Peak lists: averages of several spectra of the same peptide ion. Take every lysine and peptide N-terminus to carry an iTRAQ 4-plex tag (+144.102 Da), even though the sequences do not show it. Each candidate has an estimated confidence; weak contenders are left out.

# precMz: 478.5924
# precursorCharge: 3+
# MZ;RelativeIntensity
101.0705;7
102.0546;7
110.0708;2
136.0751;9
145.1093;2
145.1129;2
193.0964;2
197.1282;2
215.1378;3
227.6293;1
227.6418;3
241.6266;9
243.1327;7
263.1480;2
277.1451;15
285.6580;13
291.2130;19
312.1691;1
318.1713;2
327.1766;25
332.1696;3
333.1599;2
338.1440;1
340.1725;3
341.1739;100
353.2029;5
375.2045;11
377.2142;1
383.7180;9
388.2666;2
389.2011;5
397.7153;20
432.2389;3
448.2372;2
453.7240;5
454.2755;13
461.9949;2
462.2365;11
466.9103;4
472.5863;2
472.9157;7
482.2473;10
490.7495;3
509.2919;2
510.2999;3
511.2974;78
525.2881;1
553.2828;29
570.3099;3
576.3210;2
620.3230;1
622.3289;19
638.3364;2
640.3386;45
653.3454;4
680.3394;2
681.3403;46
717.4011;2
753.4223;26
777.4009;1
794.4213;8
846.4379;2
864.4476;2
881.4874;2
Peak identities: 291.2130 (y1), 454.2755 (y2), 227.6418 (y2++), 511.2974 (y3), 640.3386 (y4), 753.4223 (y5), 377.2142 (y5++), 881.4874 (y6), 353.2029 (b2), 482.2473 (b3), 241.6266 (b3++), 553.2828 (b4), 277.1451 (b4++), 681.3403 (b5), 341.1739 (b5++), 794.4213 (b6), 397.7153 (b6++), 462.2365 (b7++), 490.7495 (b8++), 622.3289 (y4-H2O), 864.4476 (y6-NH3), 432.2389 (y6-H2O++), 332.1696 (b5-H2O++), 777.4009 (b6-NH3), 389.2011 (b6-NH3++), 453.7240 (b7-NH3++), 525.2881 (a4), 653.3454 (a5), 472.5863 (precursor-H2O+++), 472.9157 (precursor-NH3+++), 215.1378 (int(LE-CO)), 243.1327 (int(LE)), 338.1440 (int(HEA)), 101.0705 (imm(Q)), 102.0546 (imm(E)), 110.0708 (imm(H)), 136.0751 (imm(Y)), 145.1093 (intact tag)
Proposed sequence: AHEAQLEGYK
Reliability: 0.99
Other possibilities: nothing close
Theoretical neutral mass: 1432.7554 Da
Backbone bonds with an ion: 8 of 9
Order taken from the database: A1-H2

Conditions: Taxonomy: Plasmodium falciparum. The technique used to fragment the peptides was HCD.